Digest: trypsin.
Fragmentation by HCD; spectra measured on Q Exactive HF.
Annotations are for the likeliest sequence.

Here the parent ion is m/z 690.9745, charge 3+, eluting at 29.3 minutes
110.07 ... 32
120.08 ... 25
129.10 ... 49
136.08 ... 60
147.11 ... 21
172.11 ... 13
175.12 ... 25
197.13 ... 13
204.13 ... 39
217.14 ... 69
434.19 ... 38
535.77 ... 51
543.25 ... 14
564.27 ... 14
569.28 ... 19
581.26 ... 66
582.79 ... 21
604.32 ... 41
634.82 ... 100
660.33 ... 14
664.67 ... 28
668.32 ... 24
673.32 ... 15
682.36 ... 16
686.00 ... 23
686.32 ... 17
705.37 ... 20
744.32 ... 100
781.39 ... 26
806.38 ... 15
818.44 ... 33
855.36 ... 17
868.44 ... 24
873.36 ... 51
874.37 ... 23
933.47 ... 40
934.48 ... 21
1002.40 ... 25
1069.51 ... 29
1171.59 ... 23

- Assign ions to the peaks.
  {"y1": 147.11, "y2": 204.13, "y4": 434.19, "y5": 581.26, "y6": 744.32, "y7": 873.36, "y8": 1002.40, "b6": 668.32, "b7": 781.39, "b8": 868.44, "b10": 1069.51, "y1-H2O": 129.10, "y7-H2O": 855.36, "a2": 217.14, "imm H": 110.07, "imm F": 120.08, "imm Y": 136.08}

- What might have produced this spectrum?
  MLNTHALSSNEEYFDDGK (99%)

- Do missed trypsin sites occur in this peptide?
  No, none.

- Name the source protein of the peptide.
  RHD domain-containing protein (F2P81_012332, A0A6A4SU50), residues 413 to 430 (shared; other genes: 2).

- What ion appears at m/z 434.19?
  That peak, m/z 434.19, is y4: the last 4 residues (DDGK), charge 1+.

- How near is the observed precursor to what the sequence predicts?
  Error in ppm: +0.8 (calculated m/z 690.9740).